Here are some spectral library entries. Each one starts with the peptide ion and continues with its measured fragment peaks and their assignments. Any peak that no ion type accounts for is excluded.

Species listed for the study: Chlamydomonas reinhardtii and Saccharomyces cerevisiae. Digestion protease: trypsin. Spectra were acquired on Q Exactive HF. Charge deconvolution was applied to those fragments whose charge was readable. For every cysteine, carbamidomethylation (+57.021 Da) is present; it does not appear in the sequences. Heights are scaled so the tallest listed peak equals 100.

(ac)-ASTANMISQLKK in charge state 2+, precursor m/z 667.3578
114.055 : 15 [b1] | 129.102 : 38 [y1-H2O] | 130.086 : 11 [y1-NH3] | 147.113 : 24 [y1] |
161.093 : 7 [internal ST-CO] | 171.077 : 12 [internal ST-H2O] | 173.093 : 9 [a2] | 183.077 : 8 [b2-H2O] |
189.088 : 8 [internal ST] | 201.088 : 13 [b2] | 216.098 : 8 [internal SQ] | 242.186 : 12 [internal LK] |
275.207 : 21 [y2] | 284.124 : 100 [b3-H2O] | 302.135 : 18 [b3] | 317.128 : 6 [internal ANM] |
329.184 : 11 [internal ISQ] | 355.161 : 46 [b4-H2O] | 373.176 : 14 [b4] | 374.168 : 6 [internal STAN] |
388.290 : 11 [y3] | 487.219 : 16 [b5] | 603.382 : 51 [y5] | 610.835 : 7 [y11 2+] |
716.465 : 44 [y6] | 847.506 : 33 [y7] | 944.516 : 18 [y8-NH3] | 961.551 : 63 [y8] |
1015.557 : 10 [y9-NH3] | 1032.585 : 44 [y9] | 1133.634 : 14 [y10]
Certainty: confident, 99%

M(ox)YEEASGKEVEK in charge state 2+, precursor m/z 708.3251
129.102 : 43 [y1-H2O] | 130.086 : 8 [y1-NH3] | 136.075 : 16 [imm. Y] | 147.113 : 36 [y1] |
258.144 : 11 [y2-H2O] | 283.110 : 32 [a2] | 311.107 : 19 [b2] | 358.163 : 7 [internal EVE] |
440.148 : 13 [b3] | 689.373 : 10 [y6] | 776.413 : 10 [y7] | 847.449 : 15 [y8] |
976.501 : 17 [y9] | 1105.543 : 21 [y10] | 1415.642 : 100 [parent]
Certainty: fairly confident, 90%

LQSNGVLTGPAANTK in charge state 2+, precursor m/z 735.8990
129.102 : 25 [y1-H2O] | 130.086 : 12 [y1-NH3] | 147.113 : 24 [y1] | 172.072 : 9 [internal NG] |
202.083 : 9 [internal SN] | 215.140 : 7 [internal LT] | 216.098 : 9 [internal QS] | 225.124 : 26 [b2-NH3] |
242.150 : 63 [b2] | 259.105 : 9 [internal SNG] | 327.167 : 7 [internal TGPA] | 329.181 : 14 [b3] |
358.171 : 8 [internal SNGV] | 362.203 : 18 [y3] | 433.238 : 11 [y4] | 601.334 : 25 [y6] |
658.354 : 73 [y7] | 759.401 : 79 [y8] | 854.465 : 10 [y9-H2O] | 872.484 : 100 [y9] |
971.550 : 12 [y10] | 1028.579 : 24 [y11] | 1212.617 : 10 [y13-NH3] | 1229.647 : 66 [y13]
Certainty: confident, 99%